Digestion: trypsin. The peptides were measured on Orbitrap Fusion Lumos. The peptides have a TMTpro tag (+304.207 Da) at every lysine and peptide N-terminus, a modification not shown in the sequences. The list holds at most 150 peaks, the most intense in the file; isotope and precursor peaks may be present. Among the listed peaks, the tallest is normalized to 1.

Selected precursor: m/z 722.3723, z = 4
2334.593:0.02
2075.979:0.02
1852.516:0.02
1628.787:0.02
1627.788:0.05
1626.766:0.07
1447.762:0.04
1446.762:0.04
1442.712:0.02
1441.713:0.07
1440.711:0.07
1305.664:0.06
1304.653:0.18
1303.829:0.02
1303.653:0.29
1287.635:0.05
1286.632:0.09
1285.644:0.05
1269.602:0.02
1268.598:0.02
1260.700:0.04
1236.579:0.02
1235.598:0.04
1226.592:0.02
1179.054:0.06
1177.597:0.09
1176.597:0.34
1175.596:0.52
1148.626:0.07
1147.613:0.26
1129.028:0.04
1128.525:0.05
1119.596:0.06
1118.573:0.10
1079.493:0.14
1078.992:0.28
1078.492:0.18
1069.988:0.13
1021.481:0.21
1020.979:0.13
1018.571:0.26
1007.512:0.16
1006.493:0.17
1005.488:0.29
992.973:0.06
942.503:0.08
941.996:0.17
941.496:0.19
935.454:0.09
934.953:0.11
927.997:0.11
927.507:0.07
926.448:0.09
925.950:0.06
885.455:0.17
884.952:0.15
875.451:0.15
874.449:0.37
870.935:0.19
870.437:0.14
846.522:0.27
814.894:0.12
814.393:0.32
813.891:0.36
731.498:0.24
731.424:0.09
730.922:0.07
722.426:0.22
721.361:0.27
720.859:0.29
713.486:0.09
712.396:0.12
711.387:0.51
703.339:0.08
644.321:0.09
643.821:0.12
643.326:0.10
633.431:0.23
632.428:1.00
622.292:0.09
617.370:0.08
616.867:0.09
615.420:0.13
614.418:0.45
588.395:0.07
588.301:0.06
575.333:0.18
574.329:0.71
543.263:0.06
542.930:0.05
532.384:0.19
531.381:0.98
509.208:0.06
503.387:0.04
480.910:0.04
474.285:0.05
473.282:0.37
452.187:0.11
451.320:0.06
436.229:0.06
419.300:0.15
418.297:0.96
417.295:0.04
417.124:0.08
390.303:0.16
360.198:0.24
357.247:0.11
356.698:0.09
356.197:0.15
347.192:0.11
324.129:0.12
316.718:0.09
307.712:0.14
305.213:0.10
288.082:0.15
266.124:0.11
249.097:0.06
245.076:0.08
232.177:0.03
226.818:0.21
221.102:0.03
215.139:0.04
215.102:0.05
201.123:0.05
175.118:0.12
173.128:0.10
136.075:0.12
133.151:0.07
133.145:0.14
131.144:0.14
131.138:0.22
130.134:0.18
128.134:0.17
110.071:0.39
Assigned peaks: 175.118 y1 +R, 360.198 y3 +GQ, 473.282 y4 +L, 574.329 y5 +T, 711.387 y6 +H, 356.197 y6 2+, 874.449 y7 +Y, 1005.488 y8 +M, 1118.573 y9 +L, 1175.596 y10 +G, 588.301 y10 2+, 1303.653 y11 +Q, 1440.711 y12 +H, 480.910 y12 3+, 1626.766 y14 +GE, 813.891 y14 2+, 542.930 y14 3+, 870.437 y15 2+ +I, 934.953 y16 2+ +E, 1020.979 y18 2+ +GD, 1078.492 y19 2+ +D, 418.297 b1 +I, 531.381 b2 +I, 632.428 b3 +T, 731.498 b4 +V, 846.522 b5 +D, 1018.571 b7 +GD, 1147.613 b8 +E, 1260.700 b9 +I, 1446.762 b11 +GE, 884.952 b14 2+ +HQG, 941.496 b15 2+ +L, 347.192 y6-H2O 2+, 1285.644 y11-H2O, 1286.632 y11-NH3, 643.326 y11-H2O 2+, 643.821 y11-NH3 2+, 925.950 y16-H2O 2+, 926.448 y16-NH3 2+, 1069.988 y19-NH3 2+, 614.418 b3-H2O, 713.486 b4-H2O, 390.303 a1, 503.387 a2, 173.128 internal TV-CO, 201.123 internal TV, 215.102 internal VD, 215.139 internal IT, 245.076 internal DE, 266.124 internal HQ, 288.082 internal DGD, 324.129 internal GEH, 417.124 internal DGDE, 436.229 internal HQGL, 452.187 internal GEHQ, 110.071 imm H, 136.075 imm Y, 305.213 intact tag, 128.134 tag reporter, 130.134 tag reporter, 131.138 tag reporter, 131.144 tag reporter, 133.145 tag reporter, 133.151 tag reporter, 356.698 y6 2+ isotope, 419.300 b1 isotope, 474.285 y4 isotope, 532.384 b2 isotope, 543.263 y14 3+ isotope, 575.333 y5 isotope, 615.420 b3-H2O isotope, 633.431 b3 isotope, 644.321 y11-NH3 2+ isotope, 712.396 y6 isotope, 814.393 y14 2+ isotope, 814.894 y14 2+ 2nd isotope, 870.935 y15 2+ isotope, 875.451 y7 isotope, 885.455 b14 2+ isotope, 935.454 y16 2+ isotope, 941.996 b15 2+ isotope, 942.503 b15 2+ 2nd isotope, 1006.493 y8 isotope, 1021.481 y18 2+ isotope, 1078.992 y19 2+ isotope, 1079.493 y19 2+ 2nd isotope, 1148.626 b8 isotope, 1176.597 y10 isotope, 1177.597 y10 2nd isotope, 1287.635 y11-NH3 isotope, 1304.653 y11 isotope, 1305.664 y11 2nd isotope, 1441.713 y12 isotope, 1442.712 y12 2nd isotope, 1447.762 b11 isotope
Best match: IITVDGDEIGEHQGLMYHTLGQR
Confidence: firm, 99%
Runners-up: none close
Modifications: only the fixed ones
Monoisotopic mass: 2885.4666 Da
Mass error: -2.3 ppm
Bonds covered: 19 of 22
Measured neutral mass: 2885.460 Da